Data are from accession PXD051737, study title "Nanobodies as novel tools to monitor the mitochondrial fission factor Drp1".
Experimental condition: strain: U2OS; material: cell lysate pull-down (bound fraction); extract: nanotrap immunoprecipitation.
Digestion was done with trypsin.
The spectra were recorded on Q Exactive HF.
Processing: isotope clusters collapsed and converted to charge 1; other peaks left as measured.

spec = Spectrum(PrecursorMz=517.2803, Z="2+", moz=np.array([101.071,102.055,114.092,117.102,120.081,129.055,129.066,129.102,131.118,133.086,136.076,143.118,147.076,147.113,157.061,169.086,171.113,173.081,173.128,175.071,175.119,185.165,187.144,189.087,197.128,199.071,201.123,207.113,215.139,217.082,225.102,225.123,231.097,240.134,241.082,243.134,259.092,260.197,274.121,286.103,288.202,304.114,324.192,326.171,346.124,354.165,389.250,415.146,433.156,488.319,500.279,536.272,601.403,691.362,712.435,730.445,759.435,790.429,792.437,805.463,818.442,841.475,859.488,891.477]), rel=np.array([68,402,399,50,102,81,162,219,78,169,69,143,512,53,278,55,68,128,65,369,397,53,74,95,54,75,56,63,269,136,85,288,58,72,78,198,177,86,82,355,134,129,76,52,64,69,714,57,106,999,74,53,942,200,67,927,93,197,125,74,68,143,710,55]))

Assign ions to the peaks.
175.119 [y1 +R], 288.202 [y2 +L], 389.250 [y3 +T], 488.319 [y4 +V], 601.403 [y5 +L], 730.445 [y6 +E], 859.488 [y7 +E], 175.071 [b2 +SS], 304.114 [b3 +E], 433.156 [b4 +E], 712.435 [y6-H2O], 841.475 [y7-H2O], 157.061 [b2-H2O], 286.103 [b3-H2O], 415.146 [b4-H2O], 147.076 [a2], 173.128 [int. VT-CO], 187.144 [int. TL-CO], 189.087 [int. SE-CO], 197.128 [int. TL-H2O], 199.071 [int. SE-H2O], 201.123 [int. VT], 215.139 [int. TL], 217.082 [int. SE], 225.123 [int. EL-H2O], 231.097 [int. EE-CO], 241.082 [int. EE-H2O], 243.134 [int. EL], 259.092 [int. EE], 346.124 [int. SEE], 102.055 [immonium E]

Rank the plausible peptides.
SSEELVTLR (firm, 99%)